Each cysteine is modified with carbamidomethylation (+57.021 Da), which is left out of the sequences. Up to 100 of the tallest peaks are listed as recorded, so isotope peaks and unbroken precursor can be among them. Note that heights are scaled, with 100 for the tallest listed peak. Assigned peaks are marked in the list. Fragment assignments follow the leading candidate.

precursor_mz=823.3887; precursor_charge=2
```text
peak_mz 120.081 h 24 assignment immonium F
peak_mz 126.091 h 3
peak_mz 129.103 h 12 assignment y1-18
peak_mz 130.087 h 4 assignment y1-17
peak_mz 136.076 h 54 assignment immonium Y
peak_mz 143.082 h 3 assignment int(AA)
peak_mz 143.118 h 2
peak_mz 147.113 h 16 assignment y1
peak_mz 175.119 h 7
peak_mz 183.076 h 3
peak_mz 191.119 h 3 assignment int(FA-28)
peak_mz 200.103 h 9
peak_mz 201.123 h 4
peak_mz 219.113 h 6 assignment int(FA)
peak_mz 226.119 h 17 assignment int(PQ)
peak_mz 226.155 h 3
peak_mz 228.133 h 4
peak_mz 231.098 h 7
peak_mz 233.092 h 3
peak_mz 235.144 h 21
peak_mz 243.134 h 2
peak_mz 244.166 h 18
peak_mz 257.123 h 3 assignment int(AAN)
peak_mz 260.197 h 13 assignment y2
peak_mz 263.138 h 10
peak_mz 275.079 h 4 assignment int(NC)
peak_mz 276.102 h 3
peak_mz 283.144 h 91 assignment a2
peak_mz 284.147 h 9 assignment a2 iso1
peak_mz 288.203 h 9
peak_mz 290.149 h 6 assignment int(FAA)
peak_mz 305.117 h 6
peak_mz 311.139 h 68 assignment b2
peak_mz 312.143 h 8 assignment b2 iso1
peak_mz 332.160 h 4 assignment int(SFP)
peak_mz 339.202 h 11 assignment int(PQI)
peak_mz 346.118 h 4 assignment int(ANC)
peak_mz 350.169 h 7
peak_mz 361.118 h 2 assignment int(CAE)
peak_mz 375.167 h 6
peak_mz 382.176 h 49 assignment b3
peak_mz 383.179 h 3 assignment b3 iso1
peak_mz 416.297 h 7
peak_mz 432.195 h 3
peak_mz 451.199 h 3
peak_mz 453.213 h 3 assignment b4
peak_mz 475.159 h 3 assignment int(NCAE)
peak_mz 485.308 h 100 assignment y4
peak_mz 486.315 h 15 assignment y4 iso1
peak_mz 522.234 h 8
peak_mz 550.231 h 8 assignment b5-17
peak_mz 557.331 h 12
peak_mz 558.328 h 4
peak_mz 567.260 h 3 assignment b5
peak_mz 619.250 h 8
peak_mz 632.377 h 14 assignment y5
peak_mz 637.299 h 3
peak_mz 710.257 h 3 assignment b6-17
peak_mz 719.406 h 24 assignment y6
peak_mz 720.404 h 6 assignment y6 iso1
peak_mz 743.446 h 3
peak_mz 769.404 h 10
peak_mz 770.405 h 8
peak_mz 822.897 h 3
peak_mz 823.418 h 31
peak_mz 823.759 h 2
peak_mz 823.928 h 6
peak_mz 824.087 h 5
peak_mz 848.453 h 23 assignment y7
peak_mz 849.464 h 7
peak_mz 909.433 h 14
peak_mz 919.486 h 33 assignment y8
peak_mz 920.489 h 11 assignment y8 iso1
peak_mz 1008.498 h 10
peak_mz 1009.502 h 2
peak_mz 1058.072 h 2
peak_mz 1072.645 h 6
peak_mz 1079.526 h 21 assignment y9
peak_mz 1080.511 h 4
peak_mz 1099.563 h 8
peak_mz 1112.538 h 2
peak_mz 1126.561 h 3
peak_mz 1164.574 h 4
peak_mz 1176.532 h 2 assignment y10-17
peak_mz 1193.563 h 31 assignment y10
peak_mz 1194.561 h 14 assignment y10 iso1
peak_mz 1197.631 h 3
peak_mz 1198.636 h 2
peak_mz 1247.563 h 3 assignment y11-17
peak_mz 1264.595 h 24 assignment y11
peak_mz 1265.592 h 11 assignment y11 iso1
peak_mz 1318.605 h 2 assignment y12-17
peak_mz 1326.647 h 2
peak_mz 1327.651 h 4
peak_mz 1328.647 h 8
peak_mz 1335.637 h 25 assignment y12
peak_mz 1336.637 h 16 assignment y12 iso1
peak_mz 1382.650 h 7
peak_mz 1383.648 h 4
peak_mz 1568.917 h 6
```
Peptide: YFAANCAESFPQIK
Match probability: 0.99
Formula: C75H108N18O22S | Error: +1.3 ppm | Organism: Psylliodes chrysocephalus | Neutral mass: 1644.763 Da

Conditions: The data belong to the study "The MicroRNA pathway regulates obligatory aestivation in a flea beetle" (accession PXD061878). This one is from Psylliodes chrysocephalus. Sample conditions: material: whole body, adult females (pool of 4). Protease for the digest: trypsin. Setup: Q Exactive, HCD.